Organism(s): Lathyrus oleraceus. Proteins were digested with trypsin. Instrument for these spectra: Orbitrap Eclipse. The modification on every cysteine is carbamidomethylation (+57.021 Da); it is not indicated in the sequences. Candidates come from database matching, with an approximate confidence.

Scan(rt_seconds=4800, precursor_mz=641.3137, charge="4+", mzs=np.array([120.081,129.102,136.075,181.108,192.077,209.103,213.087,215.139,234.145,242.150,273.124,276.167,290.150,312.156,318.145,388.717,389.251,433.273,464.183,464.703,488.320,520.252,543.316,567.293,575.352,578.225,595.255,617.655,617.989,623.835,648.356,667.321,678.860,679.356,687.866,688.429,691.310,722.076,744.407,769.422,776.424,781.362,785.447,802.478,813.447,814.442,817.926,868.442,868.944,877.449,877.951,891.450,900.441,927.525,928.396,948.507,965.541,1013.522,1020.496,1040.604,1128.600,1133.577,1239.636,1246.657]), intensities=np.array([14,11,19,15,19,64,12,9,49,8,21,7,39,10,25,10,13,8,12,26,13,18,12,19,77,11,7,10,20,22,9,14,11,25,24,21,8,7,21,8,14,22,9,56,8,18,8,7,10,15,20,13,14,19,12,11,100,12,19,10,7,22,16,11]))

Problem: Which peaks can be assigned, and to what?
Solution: y2 234.145, y7 776.424, y7²⁺ 388.717, y8 891.450, y9 1020.496, y10 1133.577, y10²⁺ 567.293, y11 1246.657, y11²⁺ 623.835, y12²⁺ 687.866, y13²⁺ 744.407, y14²⁺ 817.926, b2 209.103, b5 520.252, b6 667.321, b7 781.362, b8 928.396, b8²⁺ 464.703, y1-H2O 129.102, y12-H2O²⁺ 678.860, y12-NH3²⁺ 679.356, a2 181.108, internal PDV 312.156, imm. F 120.081

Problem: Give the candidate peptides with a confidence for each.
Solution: AHPDVFNM(+15.99)M(+15.99)LQILEDGRLTDSK - high, 99%

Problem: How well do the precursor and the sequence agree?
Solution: Using the theoretical m/z of 641.3136, one obtains an error of +0.1 ppm.